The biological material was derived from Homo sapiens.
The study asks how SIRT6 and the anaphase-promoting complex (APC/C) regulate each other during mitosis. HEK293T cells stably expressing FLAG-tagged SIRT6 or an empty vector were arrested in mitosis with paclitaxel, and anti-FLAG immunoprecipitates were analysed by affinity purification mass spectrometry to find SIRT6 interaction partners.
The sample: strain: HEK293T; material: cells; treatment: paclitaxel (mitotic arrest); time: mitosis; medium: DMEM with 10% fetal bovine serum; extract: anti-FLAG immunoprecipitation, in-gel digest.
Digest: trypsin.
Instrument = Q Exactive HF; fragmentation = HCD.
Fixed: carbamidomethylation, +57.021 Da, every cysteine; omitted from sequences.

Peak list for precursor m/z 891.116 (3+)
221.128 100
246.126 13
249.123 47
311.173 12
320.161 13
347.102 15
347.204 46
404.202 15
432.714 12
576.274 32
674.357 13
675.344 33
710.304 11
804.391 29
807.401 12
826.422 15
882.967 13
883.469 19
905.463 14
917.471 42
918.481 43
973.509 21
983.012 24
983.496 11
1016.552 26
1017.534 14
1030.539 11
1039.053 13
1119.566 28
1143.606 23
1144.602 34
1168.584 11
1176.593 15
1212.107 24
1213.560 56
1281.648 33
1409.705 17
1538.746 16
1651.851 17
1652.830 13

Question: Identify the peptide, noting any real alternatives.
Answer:
1) TFADCIQALLEQHQVLEVGGN(deam)TAR (0.98)

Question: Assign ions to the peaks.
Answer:
347.204,y3 +TAR
576.274,y6 +GGN(deam)
675.344,y7 +V
804.391,y8 +E
917.471,y9 +L
1016.552,y10 +V
1144.602,y11 +Q
1281.648,y12 +H
1409.705,y13 +Q
1538.746,y14 +E
1651.851,y15 +L
826.422,y15++
882.967,y16++ +L
918.481,y17++ +A
1039.053,y19++ +IQ
1176.593,y21++ +DC
1212.107,y22++ +A
249.123,b2 +TF
320.161,b3 +A
973.509,y18-H2O++
1030.539,y19-NH3++
221.128,a2
347.102,internal ADC
883.469,y16++ iso1